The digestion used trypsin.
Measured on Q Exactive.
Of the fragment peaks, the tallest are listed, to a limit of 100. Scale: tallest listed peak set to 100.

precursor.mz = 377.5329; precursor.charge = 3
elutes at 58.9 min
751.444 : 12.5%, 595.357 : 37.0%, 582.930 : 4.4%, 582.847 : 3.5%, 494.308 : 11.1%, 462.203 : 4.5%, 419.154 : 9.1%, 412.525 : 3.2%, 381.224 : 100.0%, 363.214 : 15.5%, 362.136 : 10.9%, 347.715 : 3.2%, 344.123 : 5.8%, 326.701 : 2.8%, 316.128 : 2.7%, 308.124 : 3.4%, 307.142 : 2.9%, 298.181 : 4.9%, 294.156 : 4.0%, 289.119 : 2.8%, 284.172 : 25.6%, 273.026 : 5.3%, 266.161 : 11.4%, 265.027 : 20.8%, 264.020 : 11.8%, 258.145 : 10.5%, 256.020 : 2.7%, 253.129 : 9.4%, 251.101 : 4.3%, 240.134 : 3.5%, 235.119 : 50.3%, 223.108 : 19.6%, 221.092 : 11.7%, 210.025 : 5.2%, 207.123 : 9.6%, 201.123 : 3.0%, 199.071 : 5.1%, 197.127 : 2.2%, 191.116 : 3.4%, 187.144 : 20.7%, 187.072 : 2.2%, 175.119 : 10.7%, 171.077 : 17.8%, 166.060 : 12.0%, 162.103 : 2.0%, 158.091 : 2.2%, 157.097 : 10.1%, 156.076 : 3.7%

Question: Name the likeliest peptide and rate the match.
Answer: ESYGVTLPHK
Estimated probability: 0.99

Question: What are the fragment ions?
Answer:
| m/z | ion |
|---|---|
| 284.172 | y2 |
| 381.224 | y3 |
| 191.116 | y3²⁺ |
| 494.308 | y4 |
| 595.357 | y5 |
| 298.181 | y5²⁺ |
| 347.715 | y6²⁺ |
| 751.444 | y7 |
| 266.161 | y2-H2O |
| 363.214 | y3-H2O |
| 199.071 | b2-H2O |
| 362.136 | b3-H2O |
| 419.154 | b4-H2O |
| 157.097 | internal GV |
| 201.123 | internal VT |
| 207.123 | internal PH-CO |
| 221.092 | internal YG |
| 223.108 | internal SY-CO |
| 235.119 | internal PH |
| 240.134 | internal GVT-H2O |
| 251.101 | internal SY |
| 258.145 | internal GVT |
| 308.124 | internal SYG |

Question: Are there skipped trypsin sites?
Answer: Zero.